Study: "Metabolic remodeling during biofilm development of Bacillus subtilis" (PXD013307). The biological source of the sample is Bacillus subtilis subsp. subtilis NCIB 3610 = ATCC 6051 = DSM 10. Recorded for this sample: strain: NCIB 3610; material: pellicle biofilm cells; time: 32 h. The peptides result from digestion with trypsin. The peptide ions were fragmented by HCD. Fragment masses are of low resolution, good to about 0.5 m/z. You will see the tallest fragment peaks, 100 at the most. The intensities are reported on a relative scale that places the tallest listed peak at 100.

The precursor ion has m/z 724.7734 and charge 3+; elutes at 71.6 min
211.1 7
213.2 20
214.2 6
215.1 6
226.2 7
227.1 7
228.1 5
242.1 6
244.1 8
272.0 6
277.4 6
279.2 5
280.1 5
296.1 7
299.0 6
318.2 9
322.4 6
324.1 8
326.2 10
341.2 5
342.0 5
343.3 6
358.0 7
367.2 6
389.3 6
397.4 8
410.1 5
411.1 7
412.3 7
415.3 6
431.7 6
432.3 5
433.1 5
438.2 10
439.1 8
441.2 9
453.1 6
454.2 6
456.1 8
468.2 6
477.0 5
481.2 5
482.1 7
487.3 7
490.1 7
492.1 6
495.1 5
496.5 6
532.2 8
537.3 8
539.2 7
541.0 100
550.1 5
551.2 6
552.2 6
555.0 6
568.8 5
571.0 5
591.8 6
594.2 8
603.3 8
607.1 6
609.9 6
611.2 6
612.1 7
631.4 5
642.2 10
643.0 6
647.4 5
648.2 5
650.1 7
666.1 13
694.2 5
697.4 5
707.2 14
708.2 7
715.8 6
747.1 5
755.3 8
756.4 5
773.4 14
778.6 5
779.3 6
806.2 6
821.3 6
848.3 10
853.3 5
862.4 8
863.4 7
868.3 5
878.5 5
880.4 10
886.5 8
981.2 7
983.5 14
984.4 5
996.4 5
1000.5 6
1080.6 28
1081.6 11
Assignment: VIPILNLDITPPIGLLTNQK 0.99
Chemical formula: C101H174N24O28
Calculated mass: 2171.2929 Da
Error: +2.5 ppm
Share of listed intensity explained: 27%
Bonds covered: 8 of 19
Taxon: Bacillus subtilis
Neutral mass: 2171.298 Da
Labelled peaks:
ion	m/z
y10(2+)	541.0
y10	1080.6
b2	213.2
y7	773.4
y9	983.5
y10 isotope	1081.6
y8	886.5
y5	603.3
y3	389.3
y9 isotope	984.4
b8	878.5